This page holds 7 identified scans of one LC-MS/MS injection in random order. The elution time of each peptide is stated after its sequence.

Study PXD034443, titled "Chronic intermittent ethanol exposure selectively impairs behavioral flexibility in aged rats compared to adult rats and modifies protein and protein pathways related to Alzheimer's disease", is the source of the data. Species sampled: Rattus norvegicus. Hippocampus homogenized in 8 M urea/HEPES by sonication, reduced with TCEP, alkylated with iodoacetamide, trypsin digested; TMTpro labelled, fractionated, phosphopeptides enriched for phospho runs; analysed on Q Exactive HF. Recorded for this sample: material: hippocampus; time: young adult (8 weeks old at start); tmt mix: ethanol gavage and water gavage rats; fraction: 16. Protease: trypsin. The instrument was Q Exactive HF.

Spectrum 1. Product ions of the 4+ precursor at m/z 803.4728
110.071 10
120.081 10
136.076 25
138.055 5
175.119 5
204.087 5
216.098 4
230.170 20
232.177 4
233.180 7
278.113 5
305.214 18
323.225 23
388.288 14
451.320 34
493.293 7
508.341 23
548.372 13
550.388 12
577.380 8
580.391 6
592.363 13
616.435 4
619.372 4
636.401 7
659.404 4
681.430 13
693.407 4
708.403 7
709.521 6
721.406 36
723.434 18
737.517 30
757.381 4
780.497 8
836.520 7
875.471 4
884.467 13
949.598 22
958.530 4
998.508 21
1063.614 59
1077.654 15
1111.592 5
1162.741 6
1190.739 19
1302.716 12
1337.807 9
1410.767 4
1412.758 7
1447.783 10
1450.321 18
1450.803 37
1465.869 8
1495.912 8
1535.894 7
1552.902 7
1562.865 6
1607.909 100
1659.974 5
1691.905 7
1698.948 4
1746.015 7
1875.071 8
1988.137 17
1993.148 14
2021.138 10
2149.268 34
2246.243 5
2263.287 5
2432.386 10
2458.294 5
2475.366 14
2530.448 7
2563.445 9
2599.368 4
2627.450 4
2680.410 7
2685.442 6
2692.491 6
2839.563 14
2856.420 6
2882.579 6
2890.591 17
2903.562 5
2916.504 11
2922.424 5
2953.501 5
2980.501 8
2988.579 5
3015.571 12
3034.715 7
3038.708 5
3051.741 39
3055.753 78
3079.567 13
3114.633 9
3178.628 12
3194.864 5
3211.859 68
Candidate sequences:
* (+304.21)-K(+304.21)PDQIFQSYK(+304.21)PGEVMVK(+304.21), 0.99
Identified fragments:
451.320 → y1+ +K(+304.21)
550.388 → y2+ +V
681.430 → y3+ +M
780.497 → y4+ +V
1063.614 → y7+ +PGE
1495.912 → y8+ +K(+304.21)
1746.015 → y10+ +SY
2021.138 → y12+ +FQ
737.517 → b1+ +(+304.21)-K(+304.21)
949.598 → b3+ +PD
1077.654 → b4+ +Q
1190.739 → b5+ +I
1337.807 → b6+ +F
1465.869 → b7+ +Q
1552.902 → b8+ +S
2530.448 → b14+
1698.948 → b9-NH3+
709.521 → a1+
1162.741 → a5+
120.081 → imm. F
136.076 → imm. Y
305.214 → whole tag
Retention time: 67.6 min

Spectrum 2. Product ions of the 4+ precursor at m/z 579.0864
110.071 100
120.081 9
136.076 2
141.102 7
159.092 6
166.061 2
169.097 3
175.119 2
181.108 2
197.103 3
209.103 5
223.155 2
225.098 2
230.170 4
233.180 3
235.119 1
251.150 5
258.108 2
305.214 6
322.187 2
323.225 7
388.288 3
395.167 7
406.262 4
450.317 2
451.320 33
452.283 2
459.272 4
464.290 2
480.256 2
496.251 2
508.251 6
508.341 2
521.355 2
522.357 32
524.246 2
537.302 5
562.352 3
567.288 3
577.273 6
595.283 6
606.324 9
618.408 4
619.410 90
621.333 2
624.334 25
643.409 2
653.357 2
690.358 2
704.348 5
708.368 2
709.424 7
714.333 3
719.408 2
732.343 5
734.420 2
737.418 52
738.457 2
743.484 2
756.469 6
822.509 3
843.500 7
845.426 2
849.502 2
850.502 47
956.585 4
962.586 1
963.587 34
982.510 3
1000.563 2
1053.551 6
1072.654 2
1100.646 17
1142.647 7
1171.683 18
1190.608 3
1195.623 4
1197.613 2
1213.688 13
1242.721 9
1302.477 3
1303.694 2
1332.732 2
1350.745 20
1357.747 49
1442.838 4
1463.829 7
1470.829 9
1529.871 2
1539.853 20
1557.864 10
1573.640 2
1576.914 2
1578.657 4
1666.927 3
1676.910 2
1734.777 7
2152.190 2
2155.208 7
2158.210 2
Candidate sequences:
* (+304.21)-TMSLILHAADISHPAK(+304.21), 0.99
Identified fragments:
451.320 → y1+ +K(+304.21)
522.357 → y2+ +A
619.410 → y3+ +P
756.469 → y4+ +H
843.500 → y5+ +S
956.585 → y6+ +I
1142.647 → y8+ +AD
1213.688 → y9+ +A
1350.745 → y10+ +H
1463.829 → y11+ +L
1576.914 → y12+ +I
406.262 → b1+ +(+304.21)-T
537.302 → b2+ +M
624.334 → b3+ +S
737.418 → b4+ +L
850.502 → b5+ +I
963.587 → b6+ +L
1100.646 → b7+ +H
1171.683 → b8+ +A
1242.721 → b9+ +A
1357.747 → b10+ +D
1470.829 → b11+ +I
1557.864 → b12+ +S
738.457 → y4-H2O+
1332.732 → y10-H2O+
606.324 → b3-H2O+
719.408 → b4-H2O+
1539.853 → b12-H2O+
1676.910 → b13-H2O+
709.424 → a4+
822.509 → a5+
1072.654 → a7+
1442.838 → a11+
1529.871 → a12+
141.102 → PA-CO internal
169.097 → PA internal
181.108 → HA-CO internal
197.103 → SH-CO internal
209.103 → HA internal
223.155 → LH-CO internal
225.098 → SH internal
235.119 → HP internal
251.150 → LH internal
258.108 → AAD internal
322.187 → LHA internal
395.167 → HAAD internal
110.071 → imm. H
305.214 → whole tag
Retention time: 68.1 min

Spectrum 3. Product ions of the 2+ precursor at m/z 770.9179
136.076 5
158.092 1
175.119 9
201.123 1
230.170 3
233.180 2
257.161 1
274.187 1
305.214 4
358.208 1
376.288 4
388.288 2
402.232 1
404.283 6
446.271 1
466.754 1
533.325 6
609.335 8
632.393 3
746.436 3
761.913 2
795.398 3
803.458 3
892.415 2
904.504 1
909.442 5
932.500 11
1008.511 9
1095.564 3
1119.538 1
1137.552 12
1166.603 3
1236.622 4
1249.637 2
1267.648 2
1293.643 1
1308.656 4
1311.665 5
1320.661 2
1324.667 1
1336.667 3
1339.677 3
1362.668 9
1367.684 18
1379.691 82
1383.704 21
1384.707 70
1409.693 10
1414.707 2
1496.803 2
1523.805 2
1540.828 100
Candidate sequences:
* (+304.21)-VEVNGEYATVR, 0.99
Identified fragments:
175.119 → y1+ +R
274.187 → y2+ +V
446.271 → y4+ +AT
609.335 → y5+ +Y
795.398 → y7+ +GE
909.442 → y8+ +N
1008.511 → y9+ +V
1137.552 → y10+ +E
404.283 → b1+ +(+304.21)-V
533.325 → b2+ +E
632.393 → b3+ +V
746.436 → b4+ +N
803.458 → b5+ +G
932.500 → b6+ +E
1095.564 → b7+ +Y
1166.603 → b8+ +A
1267.648 → b9+ +T
158.092 → y1-NH3+
257.161 → y2-NH3+
358.208 → y3-NH3+
892.415 → y8-NH3+
1119.538 → y10-H2O+
1249.637 → b9-H2O+
376.288 → a1+
904.504 → a6+
761.913 → p-H2O++
1540.828 → p+
136.076 → imm. Y
305.214 → whole tag
Retention time: 47.1 min

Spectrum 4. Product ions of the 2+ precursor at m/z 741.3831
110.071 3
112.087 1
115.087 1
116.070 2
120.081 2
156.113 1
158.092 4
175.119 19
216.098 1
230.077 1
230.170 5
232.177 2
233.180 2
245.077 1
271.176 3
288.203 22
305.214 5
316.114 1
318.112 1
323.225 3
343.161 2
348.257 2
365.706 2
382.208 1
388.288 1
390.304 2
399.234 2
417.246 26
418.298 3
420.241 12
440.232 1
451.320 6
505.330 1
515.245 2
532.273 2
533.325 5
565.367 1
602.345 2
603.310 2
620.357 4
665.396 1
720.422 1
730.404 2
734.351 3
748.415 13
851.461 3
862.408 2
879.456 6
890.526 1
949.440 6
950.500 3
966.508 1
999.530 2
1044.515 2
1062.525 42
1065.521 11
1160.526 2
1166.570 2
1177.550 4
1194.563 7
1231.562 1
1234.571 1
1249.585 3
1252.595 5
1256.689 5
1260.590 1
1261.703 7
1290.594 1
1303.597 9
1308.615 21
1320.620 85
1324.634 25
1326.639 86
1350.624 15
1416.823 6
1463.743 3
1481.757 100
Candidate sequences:
* (+304.21)-DLSQMADELR, 0.99
Identified fragments:
175.119 → y1+ +R
288.203 → y2+ +L
417.246 → y3+ +E
532.273 → y4+ +D
603.310 → y5+ +A
734.351 → y6+ +M
862.408 → y7+ +Q
949.440 → y8+ +S
1062.525 → y9+ +L
420.241 → b1+ +(+304.21)-D
533.325 → b2+ +L
620.357 → b3+ +S
748.415 → b4+ +Q
879.456 → b5+ +M
950.500 → b6+ +A
1065.521 → b7+ +D
1194.563 → b8+ +E
158.092 → y1-NH3+
271.176 → y2-NH3+
399.234 → y3-H2O+
515.245 → y4-NH3+
1044.515 → y9-H2O+
602.345 → b3-H2O+
730.404 → b4-H2O+
505.330 → a2+
720.422 → a4+
851.461 → a5+
1166.570 → a8+
1481.757 → p+
316.114 → ADE internal
318.112 → MAD internal
112.087 → imm. R-NH3
305.214 → whole tag
Retention time: 68.4 min

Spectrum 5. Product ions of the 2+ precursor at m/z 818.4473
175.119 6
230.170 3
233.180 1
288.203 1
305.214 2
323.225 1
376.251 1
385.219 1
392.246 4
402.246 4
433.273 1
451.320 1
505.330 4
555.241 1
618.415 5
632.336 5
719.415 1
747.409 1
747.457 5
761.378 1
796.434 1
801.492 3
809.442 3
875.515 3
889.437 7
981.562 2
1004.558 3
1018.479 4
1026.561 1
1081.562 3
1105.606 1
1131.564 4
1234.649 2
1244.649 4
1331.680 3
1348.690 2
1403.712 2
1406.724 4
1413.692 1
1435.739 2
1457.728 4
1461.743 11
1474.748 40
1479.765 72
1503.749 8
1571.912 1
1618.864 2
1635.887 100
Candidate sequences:
* (+304.21)-SLLEQETENLR, 0.99
Identified fragments:
175.119 → y1+ +R
288.203 → y2+ +L
402.246 → y3+ +N
632.336 → y5+ +TE
761.378 → y6+ +E
889.437 → y7+ +Q
1018.479 → y8+ +E
1131.564 → y9+ +L
1244.649 → y10+ +L
392.246 → b1+ +(+304.21)-S
505.330 → b2+ +L
618.415 → b3+ +L
747.457 → b4+ +E
875.515 → b5+ +Q
1004.558 → b6+ +E
1105.606 → b7+ +T
1234.649 → b8+ +E
1348.690 → b9+ +N
385.219 → y3-NH3+
809.442 → p-H2O++
1635.887 → p+
305.214 → whole tag
Retention time: 62.0 min

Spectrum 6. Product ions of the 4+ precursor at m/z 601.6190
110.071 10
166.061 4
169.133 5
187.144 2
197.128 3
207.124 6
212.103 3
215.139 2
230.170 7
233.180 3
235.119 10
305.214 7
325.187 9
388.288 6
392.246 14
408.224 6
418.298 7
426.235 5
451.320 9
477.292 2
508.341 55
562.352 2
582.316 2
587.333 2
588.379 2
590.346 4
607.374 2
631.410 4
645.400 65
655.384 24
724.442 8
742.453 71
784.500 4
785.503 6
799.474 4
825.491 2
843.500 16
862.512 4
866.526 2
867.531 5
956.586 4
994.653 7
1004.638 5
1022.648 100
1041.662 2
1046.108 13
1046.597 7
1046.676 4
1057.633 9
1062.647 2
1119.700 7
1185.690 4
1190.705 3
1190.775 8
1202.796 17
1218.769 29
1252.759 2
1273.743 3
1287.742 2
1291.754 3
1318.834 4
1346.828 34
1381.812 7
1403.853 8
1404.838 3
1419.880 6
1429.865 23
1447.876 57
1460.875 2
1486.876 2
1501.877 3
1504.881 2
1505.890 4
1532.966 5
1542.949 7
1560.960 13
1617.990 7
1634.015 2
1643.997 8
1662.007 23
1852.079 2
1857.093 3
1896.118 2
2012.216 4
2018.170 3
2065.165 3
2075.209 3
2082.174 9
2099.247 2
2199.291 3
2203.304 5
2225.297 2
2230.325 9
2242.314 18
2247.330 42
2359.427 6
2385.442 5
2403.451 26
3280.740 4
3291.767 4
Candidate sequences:
* (+304.21)-SPTK(+304.21)PVQTITPHGK(+304.21), 0.99
Identified fragments:
451.320 → y1+ +K(+304.21)
508.341 → y2+ +G
645.400 → y3+ +H
742.453 → y4+ +P
843.500 → y5+ +T
956.586 → y6+ +I
1057.633 → y7+ +T
1185.690 → y8+ +Q
1381.812 → y10+ +PV
2012.216 → y13+ +PTK(+304.21)
392.246 → b1+ +(+304.21)-S
590.346 → b3+ +PT
1022.648 → b4+ +K(+304.21)
1119.700 → b5+ +P
1218.769 → b6+ +V
1346.828 → b7+ +Q
1447.876 → b8+ +T
724.442 → b8++
1560.960 → b9+ +I
1662.007 → b10+ +T
1896.118 → b12+ +PH
825.491 → y5-H2O+
1004.638 → b4-H2O+
1429.865 → b8-H2O+
1542.949 → b9-H2O+
1643.997 → b10-H2O+
562.352 → a3+
994.653 → a4+
1190.775 → a6+
1318.834 → a7+
1419.880 → a8+
1532.966 → a9+
1634.015 → a10+
2403.451 → p+
169.133 → PV-CO internal
187.144 → TI-CO internal
197.128 → PV internal
207.124 → PH-CO internal
215.139 → TI internal
235.119 → PH internal
325.187 → PVQ internal
426.235 → PVQT internal
631.410 → PTK(+304.21) internal
110.071 → imm. H
305.214 → whole tag
Retention time: 38.6 min

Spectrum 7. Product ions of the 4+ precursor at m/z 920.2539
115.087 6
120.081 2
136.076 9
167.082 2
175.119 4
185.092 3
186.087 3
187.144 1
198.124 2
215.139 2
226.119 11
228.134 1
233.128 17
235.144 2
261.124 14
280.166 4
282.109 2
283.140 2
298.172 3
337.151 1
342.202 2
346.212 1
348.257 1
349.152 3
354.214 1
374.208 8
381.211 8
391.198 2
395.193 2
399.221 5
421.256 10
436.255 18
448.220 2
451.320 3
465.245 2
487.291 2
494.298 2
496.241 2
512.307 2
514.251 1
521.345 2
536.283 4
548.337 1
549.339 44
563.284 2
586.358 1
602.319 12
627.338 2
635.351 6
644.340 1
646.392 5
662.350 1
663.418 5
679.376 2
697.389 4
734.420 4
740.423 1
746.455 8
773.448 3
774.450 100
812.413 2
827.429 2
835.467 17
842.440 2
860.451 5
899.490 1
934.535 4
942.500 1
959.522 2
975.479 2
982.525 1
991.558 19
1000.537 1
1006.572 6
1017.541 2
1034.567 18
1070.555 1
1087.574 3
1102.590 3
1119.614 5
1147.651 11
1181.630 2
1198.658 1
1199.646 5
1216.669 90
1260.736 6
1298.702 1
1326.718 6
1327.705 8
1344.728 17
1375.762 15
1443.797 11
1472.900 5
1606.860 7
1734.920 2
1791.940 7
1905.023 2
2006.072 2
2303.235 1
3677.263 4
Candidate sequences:
* (+304.21)-MLPQPYLLDPSITLGQYVQPQGVTVVDFVR, 0.99
Identified fragments:
175.119 → y1+ +R
421.256 → y3+ +FV
536.283 → y4+ +D
635.351 → y5+ +V
734.420 → y6+ +V
835.467 → y7+ +T
934.535 → y8+ +V
991.558 → y9+ +G
1119.614 → y10+ +Q
1216.669 → y11+ +P
1344.728 → y12+ +Q
1443.797 → y13+ +V
1606.860 → y14+ +Y
1734.920 → y15+ +Q
1791.940 → y16+ +G
1905.023 → y17+ +L
2006.072 → y18+ +T
2303.235 → y21+ +PSI
436.255 → b1+ +(+304.21)-M
549.339 → b2+ +L
646.392 → b3+ +P
774.450 → b4+ +Q
1034.567 → b6+ +PY
1147.651 → b7+ +L
1260.736 → b8+ +L
1375.762 → b9+ +D
1102.590 → y10-NH3+
1198.658 → y11-H2O+
1199.646 → y11-NH3+
1326.718 → y12-H2O+
1327.705 → y12-NH3+
1017.541 → b6-NH3+
521.345 → a2+
746.455 → a4+
1006.572 → a6+
167.082 → PS-H2O internal
185.092 → PS internal
186.087 → GQ internal
187.144 → IT-CO internal
198.124 → PQ-CO internal
215.139 → IT internal
226.119 → PQ internal
228.134 → VQ internal
233.128 → PY-CO internal
261.124 → PY internal
283.140 → PQG internal
342.202 → LLD internal
349.152 → GQY internal
374.208 → PYL internal
391.198 → QYV internal
399.221 → PSIT internal
448.220 → GQYV internal
487.291 → PYLL internal
512.307 → PSITL internal
602.319 → PYLLD internal
120.081 → imm. F
136.076 → imm. Y
Retention time: 105.9 min